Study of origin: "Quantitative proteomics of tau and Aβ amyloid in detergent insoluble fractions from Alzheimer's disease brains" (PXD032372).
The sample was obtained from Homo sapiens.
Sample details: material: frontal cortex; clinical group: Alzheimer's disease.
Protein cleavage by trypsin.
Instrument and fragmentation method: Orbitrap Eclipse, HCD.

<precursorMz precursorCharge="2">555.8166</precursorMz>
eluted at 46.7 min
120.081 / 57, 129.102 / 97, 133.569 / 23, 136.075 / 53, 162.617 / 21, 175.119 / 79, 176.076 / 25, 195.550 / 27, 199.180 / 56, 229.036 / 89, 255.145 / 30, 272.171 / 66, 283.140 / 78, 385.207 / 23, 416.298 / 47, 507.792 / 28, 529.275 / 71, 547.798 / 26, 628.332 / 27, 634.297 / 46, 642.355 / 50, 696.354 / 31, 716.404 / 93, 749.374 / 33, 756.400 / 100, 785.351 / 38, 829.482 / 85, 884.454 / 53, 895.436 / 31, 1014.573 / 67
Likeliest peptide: ILQNLAGEPR, almost certain
Mods: none | Formula: C48H83N15O15 | Monoisotopic mass: 1109.6193 Da | Cleavages seen: 6 of 9 | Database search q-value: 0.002 | Protein match: Protein unc-80 homolog (UNC80, Q8N2C7)
Fragment assignments: y1+ (175.12), a2+ (199.18), y2-NH3+ (255.15), y2+ (272.17), y5+ (529.28), y6+ (642.36), y7+ (756.40), y8+ (884.45)